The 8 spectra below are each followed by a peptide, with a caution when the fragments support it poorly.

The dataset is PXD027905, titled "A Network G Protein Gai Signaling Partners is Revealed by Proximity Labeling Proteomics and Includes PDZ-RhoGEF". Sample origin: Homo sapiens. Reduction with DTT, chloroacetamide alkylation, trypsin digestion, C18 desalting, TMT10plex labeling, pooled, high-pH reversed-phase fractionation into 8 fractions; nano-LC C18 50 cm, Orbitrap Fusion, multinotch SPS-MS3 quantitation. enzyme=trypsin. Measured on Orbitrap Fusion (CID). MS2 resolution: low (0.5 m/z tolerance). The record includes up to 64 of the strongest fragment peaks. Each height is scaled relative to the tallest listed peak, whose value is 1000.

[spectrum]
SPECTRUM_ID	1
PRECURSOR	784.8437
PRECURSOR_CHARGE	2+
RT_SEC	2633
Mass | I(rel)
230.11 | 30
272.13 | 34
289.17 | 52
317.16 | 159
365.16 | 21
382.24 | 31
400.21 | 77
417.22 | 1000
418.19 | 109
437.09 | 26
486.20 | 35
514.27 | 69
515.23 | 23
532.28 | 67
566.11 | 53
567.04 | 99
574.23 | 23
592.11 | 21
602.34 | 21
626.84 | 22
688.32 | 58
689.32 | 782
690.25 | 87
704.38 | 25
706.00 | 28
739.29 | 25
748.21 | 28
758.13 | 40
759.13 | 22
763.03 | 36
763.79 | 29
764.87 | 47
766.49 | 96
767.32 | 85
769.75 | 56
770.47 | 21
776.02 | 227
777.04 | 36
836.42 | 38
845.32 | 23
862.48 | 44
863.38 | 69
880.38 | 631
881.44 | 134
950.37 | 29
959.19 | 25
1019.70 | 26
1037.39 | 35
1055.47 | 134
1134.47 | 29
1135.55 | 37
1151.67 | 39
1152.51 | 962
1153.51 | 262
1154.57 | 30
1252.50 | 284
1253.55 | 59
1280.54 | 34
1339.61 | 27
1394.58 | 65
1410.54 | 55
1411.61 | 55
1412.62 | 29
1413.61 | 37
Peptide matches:
1. (+229.16)-SPC(+57.02)DSSSSN(+0.98)GANR - 0.99
Calculated mass: 1567.6736 Da
Share of listed intensity explained: 77%
Bonds covered: 8 of 12
Taxon: Homo sapiens
Residues whose order the peaks leave open: P2-C3, G10-A11
Matched peaks: 417.22 -> y(4) | 532.28 -> y(5) | 880.38 -> y(9) | 1252.50 -> y(12) | 626.84 -> y(12) 2+ | 317.16 -> b(1) | 574.23 -> b(3) | 689.32 -> b(4) | 950.37 -> b(7) | 1037.39 -> b(8) | 1152.51 -> b(9) | 1280.54 -> b(11) | 1394.58 -> b(12) | 272.13 -> y(2)-NH3 | 400.21 -> y(4)-NH3 | 514.27 -> y(5)-H2O | 602.34 -> y(6)-NH3 | 688.32 -> y(7)-H2O | 845.32 -> b(6)-H2O | 1134.47 -> b(9)-H2O | 776.02 -> precursor-H2O 2+ | 418.19 -> y(4) 13C | 690.25 -> b(4) 13C | 881.44 -> y(9) 13C | 1153.51 -> b(9) 13C | 1253.55 -> y(12) 13C

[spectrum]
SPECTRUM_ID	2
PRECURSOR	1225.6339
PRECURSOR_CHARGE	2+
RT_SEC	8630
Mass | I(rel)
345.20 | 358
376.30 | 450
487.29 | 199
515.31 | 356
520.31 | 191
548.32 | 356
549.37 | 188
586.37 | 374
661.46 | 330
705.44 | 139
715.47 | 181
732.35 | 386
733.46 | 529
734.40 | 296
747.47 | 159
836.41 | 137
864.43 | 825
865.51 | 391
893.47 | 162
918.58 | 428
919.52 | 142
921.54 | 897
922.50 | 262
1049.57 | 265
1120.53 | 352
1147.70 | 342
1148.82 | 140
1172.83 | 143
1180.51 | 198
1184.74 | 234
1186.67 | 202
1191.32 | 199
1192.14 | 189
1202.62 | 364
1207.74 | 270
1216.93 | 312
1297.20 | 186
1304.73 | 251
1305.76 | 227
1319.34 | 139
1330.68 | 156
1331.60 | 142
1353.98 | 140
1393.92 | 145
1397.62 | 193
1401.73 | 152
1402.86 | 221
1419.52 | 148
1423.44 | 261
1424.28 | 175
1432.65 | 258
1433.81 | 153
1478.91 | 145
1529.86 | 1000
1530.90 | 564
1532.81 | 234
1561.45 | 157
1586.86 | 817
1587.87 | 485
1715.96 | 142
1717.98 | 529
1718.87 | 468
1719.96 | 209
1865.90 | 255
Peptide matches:
1. (+229.16)-N(+0.98)GIAFMGPPSQAMWALGDK(+229.16) - 0.98
Calculated mass: 2449.2540 Da
Share of listed intensity explained: 69%
Bonds covered: 15 of 18
Taxon: Homo sapiens
Residues whose order the peaks leave open: G2-I3, P9-S10, G17-D18
Matched peaks: 376.30 -> y(1) | 548.32 -> y(3) | 661.46 -> y(4) | 732.35 -> y(5) | 918.58 -> y(6) | 1049.57 -> y(7) | 1120.53 -> y(8) | 1432.65 -> y(11) | 1529.86 -> y(12) | 1586.86 -> y(13) | 1717.98 -> y(14) | 345.20 -> b(1) | 515.31 -> b(3) | 586.37 -> b(4) | 733.46 -> b(5) | 864.43 -> b(6) | 921.54 -> b(7) | 1202.62 -> b(10) | 1330.68 -> b(11) | 1401.73 -> b(12) | 1532.81 -> b(13) | 487.29 -> a(3) | 705.44 -> a(5) | 836.41 -> a(6) | 893.47 -> a(7) | 715.47 -> b(5)-H2O or y(5)-NH3 | 1216.93 -> precursor-H2O 2+ | 734.40 -> b(5) 13C | 865.51 -> b(6) 13C | 919.52 -> y(6) 13C | 922.50 -> b(7) 13C | 1331.60 -> b(11) 13C | 1433.81 -> y(11) 13C | 1530.90 -> y(12) 13C | 1587.87 -> y(13) 13C

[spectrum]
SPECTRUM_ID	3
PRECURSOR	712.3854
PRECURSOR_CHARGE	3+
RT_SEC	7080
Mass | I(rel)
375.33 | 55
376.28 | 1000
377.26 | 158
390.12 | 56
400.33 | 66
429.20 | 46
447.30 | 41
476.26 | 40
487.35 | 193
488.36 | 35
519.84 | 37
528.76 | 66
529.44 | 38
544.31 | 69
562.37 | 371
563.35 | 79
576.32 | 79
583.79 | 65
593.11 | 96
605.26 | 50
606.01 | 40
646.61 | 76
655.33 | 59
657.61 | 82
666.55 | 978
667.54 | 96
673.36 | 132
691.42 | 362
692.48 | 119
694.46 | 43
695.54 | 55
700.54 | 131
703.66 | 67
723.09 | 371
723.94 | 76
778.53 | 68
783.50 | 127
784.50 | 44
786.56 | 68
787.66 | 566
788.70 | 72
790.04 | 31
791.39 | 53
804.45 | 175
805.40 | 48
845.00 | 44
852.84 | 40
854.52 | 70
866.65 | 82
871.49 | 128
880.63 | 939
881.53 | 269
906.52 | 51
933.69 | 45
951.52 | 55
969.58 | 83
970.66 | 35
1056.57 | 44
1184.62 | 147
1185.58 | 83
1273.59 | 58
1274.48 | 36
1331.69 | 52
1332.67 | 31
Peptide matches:
1. (+229.16)-GLSPAQADSQFLEN(+0.98)AK(+229.16) - 0.99
Calculated mass: 2134.1312 Da
Share of listed intensity explained: 77%
Bonds covered: 12 of 15
Taxon: Homo sapiens
Residues whose order the peaks leave open: G1-L2, P4-Q6
Matched peaks: 376.28 -> y(1) | 447.30 -> y(2) | 562.37 -> y(3) | 691.42 -> y(4) | 804.45 -> y(5) | 400.33 -> b(2) | 487.35 -> b(3) | 783.50 -> b(6) | 854.52 -> b(7) | 969.58 -> b(8) | 1056.57 -> b(9) | 1184.62 -> b(10) | 593.11 -> b(10) 2+ | 1331.69 -> b(11) | 666.55 -> b(11) 2+ | 723.09 -> b(12) 2+ | 787.66 -> b(13) 2+ | 845.00 -> b(14) 2+ | 880.63 -> b(15) 2+ | 544.31 -> y(3)-H2O | 673.36 -> y(4)-H2O | 786.56 -> y(5)-H2O | 519.84 -> b(9)-H2O 2+ | 657.61 -> b(11)-H2O 2+ | 871.49 -> b(15)-H2O 2+ | 377.26 -> y(1) 13C | 488.36 -> b(3) 13C | 563.35 -> y(3) 13C | 692.48 -> y(4) 13C | 784.50 -> b(6) 13C | 805.40 -> y(5) 13C | 970.66 -> b(8) 13C | 1185.58 -> b(10) 13C | 1332.67 -> b(11) 13C

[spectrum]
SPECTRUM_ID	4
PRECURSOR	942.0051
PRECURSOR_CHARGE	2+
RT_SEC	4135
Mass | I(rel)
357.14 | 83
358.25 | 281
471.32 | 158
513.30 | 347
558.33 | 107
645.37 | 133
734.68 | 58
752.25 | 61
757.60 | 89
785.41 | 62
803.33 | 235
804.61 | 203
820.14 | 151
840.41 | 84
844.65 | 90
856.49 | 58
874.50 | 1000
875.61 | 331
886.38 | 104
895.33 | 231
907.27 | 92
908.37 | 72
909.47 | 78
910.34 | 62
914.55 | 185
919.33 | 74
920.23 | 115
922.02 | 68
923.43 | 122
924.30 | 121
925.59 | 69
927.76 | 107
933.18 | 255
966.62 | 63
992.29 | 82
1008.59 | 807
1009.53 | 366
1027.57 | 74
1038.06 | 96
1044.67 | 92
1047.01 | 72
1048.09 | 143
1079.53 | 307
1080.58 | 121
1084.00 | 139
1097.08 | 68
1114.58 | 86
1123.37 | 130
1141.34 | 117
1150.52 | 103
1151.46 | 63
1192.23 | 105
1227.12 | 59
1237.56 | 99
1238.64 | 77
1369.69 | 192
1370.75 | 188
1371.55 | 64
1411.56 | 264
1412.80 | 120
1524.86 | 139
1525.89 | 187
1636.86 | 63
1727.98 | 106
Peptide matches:
1. (+229.16)-QLSSSAAPAAQQPPGSR at M+1 - 0.99
Calculated mass: 1880.9907 Da
Share of listed intensity explained: 57%
Bonds covered: 9 of 16
Taxon: Homo sapiens
Residues whose order the peaks leave open: P8-A9, A10-Q12, P13-R17
Matched peaks: 513.30 -> y(5) | 840.41 -> y(8) | 1008.59 -> y(10) | 1079.53 -> y(11) | 1150.52 -> y(12) | 1237.56 -> y(13) | 1411.56 -> y(15) | 1524.86 -> y(16) | 358.25 -> b(1) | 471.32 -> b(2) | 558.33 -> b(3) | 645.37 -> b(4) | 803.33 -> b(6) | 874.50 -> b(7) | 1369.69 -> b(12) | 752.25 -> y(7)-NH3 | 785.41 -> b(6)-H2O | 856.49 -> b(7)-H2O | 875.61 -> b(7) 13C | 1009.53 -> y(10) 13C | 1080.58 -> y(11) 13C | 1151.46 -> y(12) 13C | 1238.64 -> y(13) 13C | 1370.75 -> b(12) 13C

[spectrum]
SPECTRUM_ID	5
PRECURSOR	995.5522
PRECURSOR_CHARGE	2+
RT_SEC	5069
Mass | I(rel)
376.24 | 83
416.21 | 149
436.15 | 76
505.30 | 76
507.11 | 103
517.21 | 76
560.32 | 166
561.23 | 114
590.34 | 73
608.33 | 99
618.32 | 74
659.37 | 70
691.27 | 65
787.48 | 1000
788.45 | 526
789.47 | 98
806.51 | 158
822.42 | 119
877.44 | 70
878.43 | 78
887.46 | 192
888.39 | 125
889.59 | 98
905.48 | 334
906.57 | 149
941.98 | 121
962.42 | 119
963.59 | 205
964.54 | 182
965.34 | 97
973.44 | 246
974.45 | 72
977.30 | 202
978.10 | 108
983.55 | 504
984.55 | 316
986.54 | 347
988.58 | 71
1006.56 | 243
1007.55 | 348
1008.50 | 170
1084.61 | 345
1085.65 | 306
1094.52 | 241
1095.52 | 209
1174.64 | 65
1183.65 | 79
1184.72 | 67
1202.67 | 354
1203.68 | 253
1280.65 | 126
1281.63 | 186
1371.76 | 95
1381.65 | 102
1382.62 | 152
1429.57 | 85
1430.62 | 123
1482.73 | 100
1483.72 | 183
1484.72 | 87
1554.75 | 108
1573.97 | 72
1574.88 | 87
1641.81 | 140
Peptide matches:
1. (+229.16)-ADTTSTVTPVPGQEK(+229.16) at M+1 - 0.99
Calculated mass: 1988.0832 Da
Share of listed intensity explained: 55%
Bonds covered: 9 of 14
Taxon: Homo sapiens
Residues whose order the peaks leave open: A1-D2, S5-T6, P9-V10, P11-Q13
Matched peaks: 376.24 -> y(1) | 505.30 -> y(2) | 787.48 -> y(5) | 983.55 -> y(7) | 1084.61 -> y(8) | 1183.65 -> y(9) | 1371.76 -> y(11) | 1573.97 -> y(13) | 416.21 -> b(2) | 517.21 -> b(3) | 618.32 -> b(4) | 806.51 -> b(6) | 905.48 -> b(7) | 1006.56 -> b(8) | 1202.67 -> b(10) | 887.46 -> b(7)-H2O | 988.58 -> b(8)-H2O | 1281.63 -> b(11)-H2O | 590.34 -> a(4) | 877.44 -> a(7) | 1174.64 -> a(10) | 986.54 -> precursor-H2O 2+ | 788.45 -> y(5) 13C | 888.39 -> b(7)-H2O 13C | 906.57 -> b(7) 13C | 984.55 -> y(7) 13C | 1203.68 -> b(10) 13C | 1574.88 -> y(13) 13C

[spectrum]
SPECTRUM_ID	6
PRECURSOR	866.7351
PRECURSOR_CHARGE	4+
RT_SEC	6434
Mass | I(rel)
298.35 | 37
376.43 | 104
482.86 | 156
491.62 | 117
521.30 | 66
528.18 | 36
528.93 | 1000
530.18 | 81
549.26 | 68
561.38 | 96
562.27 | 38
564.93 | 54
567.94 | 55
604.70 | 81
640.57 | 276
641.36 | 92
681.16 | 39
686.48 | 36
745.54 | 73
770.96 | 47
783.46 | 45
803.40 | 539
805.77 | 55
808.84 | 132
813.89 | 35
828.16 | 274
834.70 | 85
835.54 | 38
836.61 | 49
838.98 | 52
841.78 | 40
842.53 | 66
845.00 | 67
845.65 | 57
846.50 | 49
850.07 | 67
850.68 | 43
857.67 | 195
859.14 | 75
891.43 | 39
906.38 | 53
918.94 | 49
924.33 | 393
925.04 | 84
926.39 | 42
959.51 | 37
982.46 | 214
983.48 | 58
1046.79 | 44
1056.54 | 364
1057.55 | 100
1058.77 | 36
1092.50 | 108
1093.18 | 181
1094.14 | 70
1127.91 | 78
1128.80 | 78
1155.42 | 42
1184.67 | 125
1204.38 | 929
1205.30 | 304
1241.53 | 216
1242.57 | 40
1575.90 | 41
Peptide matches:
1. (+229.16)-SHSGPSSLPEAPLK(+229.16)PPGPLVPPDQQDK(+229.16) at M+1 - 0.90
Calculated mass: 3461.9127 Da
Share of listed intensity explained: 63%
Bonds covered: 8 of 26
Taxon: Homo sapiens
Residues whose order the peaks leave open: S1-L8, P9-E10, P12-L13, P15-V20, P22-D26
Matched peaks: 376.43 -> y(1) | 959.51 -> y(6) | 1056.54 -> y(7) | 528.93 -> y(7) 2+ | 808.84 -> y(13) 2+ | 1092.50 -> y(16) 2+ | 1241.53 -> y(19) 2+ | 828.16 -> y(19) 3+ | 982.46 -> b(8) | 604.70 -> b(10) 2+ | 640.57 -> b(11) 2+ | 745.54 -> b(13) 2+ | 924.33 -> b(14) 2+ | 1204.38 -> b(20) 2+ | 803.40 -> b(20) 3+ | 482.86 -> b(8)-H2O 2+ | 491.62 -> b(8) 2+ or y(2) | 983.48 -> b(8) 13C | 1057.55 -> y(7) 13C

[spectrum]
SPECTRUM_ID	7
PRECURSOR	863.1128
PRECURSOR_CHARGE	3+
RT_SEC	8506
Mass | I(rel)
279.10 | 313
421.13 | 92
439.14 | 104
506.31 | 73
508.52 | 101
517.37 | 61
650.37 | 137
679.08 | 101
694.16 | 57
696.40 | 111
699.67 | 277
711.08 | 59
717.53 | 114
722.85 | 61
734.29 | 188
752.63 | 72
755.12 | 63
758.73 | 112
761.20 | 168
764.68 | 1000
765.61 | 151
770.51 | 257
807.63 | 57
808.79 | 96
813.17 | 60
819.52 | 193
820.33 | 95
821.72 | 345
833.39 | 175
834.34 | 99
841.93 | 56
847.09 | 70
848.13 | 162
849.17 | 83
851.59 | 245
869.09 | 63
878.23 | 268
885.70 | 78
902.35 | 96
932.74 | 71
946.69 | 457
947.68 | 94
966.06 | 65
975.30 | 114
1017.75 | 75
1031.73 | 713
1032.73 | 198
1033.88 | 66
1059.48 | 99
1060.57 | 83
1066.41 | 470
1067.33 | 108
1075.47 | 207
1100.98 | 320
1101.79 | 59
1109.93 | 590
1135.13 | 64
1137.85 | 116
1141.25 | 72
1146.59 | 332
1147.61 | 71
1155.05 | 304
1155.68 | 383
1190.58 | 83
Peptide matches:
1. (+229.16)-YLPTDTLLNHMLIHGLSC(+57.02)PY - 0.99
Calculated mass: 2586.3177 Da
Share of listed intensity explained: 54%
Bonds covered: 12 of 19
Taxon: Homo sapiens
Residues whose order the peaks leave open: Y1-L2, P3-D5, T6-L8, N9-H10, P19-Y20
Matched peaks: 279.10 -> y(2) | 439.14 -> y(3) | 696.40 -> y(6) | 833.39 -> y(7) | 1059.48 -> y(9) | 1190.58 -> y(10) | 506.31 -> b(2) | 819.52 -> b(5) | 1146.59 -> b(8) | 699.67 -> b(10) 2+ | 821.72 -> b(12) 2+ | 878.23 -> b(13) 2+ | 975.30 -> b(15) 2+ | 1031.73 -> b(16) 2+ | 1075.47 -> b(17) 2+ | 1155.05 -> b(18) 2+ | 770.51 -> b(18) 3+ | 421.13 -> y(3)-H2O | 869.09 -> b(13)-H2O 2+ | 966.06 -> b(15)-H2O 2+ | 764.68 -> b(11) 2+ or b(18)-H2O 3+ | 946.69 -> b(14) 2+ or y(8) | 820.33 -> b(5) 13C | 834.34 -> y(7) 13C | 1060.57 -> y(9) 13C | 1147.61 -> b(8) 13C

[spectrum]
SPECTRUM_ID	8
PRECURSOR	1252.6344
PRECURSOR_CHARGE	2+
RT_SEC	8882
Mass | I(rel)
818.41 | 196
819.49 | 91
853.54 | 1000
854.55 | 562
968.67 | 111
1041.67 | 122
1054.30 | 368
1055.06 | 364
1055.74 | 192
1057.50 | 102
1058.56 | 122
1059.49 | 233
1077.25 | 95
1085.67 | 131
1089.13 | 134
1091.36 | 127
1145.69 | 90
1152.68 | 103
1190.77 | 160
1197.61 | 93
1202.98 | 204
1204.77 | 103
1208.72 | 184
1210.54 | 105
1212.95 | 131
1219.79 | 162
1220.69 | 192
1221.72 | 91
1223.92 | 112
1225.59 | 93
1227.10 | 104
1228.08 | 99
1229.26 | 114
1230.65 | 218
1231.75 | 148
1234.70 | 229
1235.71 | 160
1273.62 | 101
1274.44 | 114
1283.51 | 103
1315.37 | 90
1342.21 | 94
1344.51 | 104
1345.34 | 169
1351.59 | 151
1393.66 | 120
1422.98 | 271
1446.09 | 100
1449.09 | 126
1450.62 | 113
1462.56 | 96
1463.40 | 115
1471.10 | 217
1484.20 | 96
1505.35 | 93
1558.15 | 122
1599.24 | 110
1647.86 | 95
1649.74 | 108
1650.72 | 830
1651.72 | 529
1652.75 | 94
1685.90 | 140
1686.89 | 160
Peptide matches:
1. (+229.16)-GEASEDLC(+57.02)EMALDPELLLLR at M+1 - 0.75
Matched peaks: 853.54 -> y(7) | 968.67 -> y(8) | 1152.68 -> y(10) | 1685.90 -> y(14) | 818.41 -> b(6) | 1091.36 -> b(8) | 1220.69 -> b(9) | 1351.59 -> b(10) | 1650.72 -> b(13) | 819.49 -> b(6) 13C | 854.55 -> y(7) 13C | 1221.72 -> b(9) 13C | 1651.72 -> b(13) 13C | 1686.89 -> y(14) 13C